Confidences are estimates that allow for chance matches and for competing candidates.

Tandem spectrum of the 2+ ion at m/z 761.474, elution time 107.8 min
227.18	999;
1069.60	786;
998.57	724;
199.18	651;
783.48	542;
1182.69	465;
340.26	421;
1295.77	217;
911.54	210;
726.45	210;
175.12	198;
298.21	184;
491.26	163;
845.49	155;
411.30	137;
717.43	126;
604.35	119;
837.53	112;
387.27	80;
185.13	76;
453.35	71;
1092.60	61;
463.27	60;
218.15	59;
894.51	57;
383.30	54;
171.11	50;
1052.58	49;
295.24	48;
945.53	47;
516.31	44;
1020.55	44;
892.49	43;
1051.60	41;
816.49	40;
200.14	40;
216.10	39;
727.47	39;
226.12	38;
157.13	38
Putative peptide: LIILASQGPIELVR (secure)
Modified residues: none | Share of listed intensity explained: 83%
Peak identities:
- internal-LA-CO, 157.13
- y1, 175.12
- internal-LA, 185.13
- a2, 199.18
- internal-SQ, 216.10
- b2, 227.18
- internal-ILA, 298.21
- b3, 340.26
- y3, 387.27
- internal-IILA, 411.30
- b4, 453.35
- y4, 516.31
- y6, 726.45
- y7, 783.48
- y8-NH3, 894.51
- y8, 911.54
- y9, 998.57
- y10-H2O, 1051.60
- y10-NH3, 1052.58
- y10, 1069.60
- y11, 1182.69
- y12, 1295.77

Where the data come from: The specimen is from Bombyx mori. Sample details: material: whole animal; time: pupa, day 3 post-pupation; stage: pupa. enzyme=trypsin. Spectra from Orbitrap Exploris 480, fragmentation method HCD.